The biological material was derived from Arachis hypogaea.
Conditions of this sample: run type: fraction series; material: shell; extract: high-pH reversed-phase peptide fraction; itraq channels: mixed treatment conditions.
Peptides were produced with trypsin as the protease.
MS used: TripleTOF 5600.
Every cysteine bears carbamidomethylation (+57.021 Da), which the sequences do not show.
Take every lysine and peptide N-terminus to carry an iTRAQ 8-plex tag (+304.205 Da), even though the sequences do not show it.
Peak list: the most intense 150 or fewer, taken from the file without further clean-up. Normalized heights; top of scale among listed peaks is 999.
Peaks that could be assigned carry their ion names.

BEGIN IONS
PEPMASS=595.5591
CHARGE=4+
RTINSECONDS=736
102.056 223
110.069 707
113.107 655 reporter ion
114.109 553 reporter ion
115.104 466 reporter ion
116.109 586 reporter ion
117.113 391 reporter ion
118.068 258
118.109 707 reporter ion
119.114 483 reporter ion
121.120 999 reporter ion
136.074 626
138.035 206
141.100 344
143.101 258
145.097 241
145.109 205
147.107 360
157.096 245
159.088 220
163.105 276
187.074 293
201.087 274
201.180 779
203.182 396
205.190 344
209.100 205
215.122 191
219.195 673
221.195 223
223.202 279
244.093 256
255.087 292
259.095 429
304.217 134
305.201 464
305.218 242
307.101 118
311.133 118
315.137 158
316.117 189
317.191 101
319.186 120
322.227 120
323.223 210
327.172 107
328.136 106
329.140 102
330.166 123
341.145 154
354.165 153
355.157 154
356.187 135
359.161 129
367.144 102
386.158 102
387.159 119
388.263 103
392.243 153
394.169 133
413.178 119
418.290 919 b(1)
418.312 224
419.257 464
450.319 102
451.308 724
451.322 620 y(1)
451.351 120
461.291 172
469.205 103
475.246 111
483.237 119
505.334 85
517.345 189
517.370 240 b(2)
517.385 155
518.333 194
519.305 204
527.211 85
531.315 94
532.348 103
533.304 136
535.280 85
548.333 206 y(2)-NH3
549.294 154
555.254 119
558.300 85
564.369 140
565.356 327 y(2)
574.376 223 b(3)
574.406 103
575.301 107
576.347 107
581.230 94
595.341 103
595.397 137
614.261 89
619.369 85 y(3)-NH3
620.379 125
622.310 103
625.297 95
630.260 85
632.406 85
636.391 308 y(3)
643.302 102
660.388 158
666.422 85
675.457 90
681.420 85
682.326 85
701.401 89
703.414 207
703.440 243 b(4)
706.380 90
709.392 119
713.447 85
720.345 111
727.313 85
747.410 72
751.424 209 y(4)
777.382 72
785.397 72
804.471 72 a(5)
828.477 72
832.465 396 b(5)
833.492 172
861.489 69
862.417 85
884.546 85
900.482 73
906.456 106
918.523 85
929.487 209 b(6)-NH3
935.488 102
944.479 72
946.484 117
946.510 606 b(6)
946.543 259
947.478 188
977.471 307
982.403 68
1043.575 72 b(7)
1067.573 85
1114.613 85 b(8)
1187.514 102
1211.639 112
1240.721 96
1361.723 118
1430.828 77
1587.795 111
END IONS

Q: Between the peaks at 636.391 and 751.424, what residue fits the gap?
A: Gap of 115.033 observed, consistent with residue mass 115.027 for aspartate (D).

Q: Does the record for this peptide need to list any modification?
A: The answer is no.

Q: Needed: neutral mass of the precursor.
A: 2378.207 Da, obtained as 4 × (m/z − 1.00728).

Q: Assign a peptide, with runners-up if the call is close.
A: IVGEENPAGEGAAEDANK
How sure: 0.99
Other contenders: none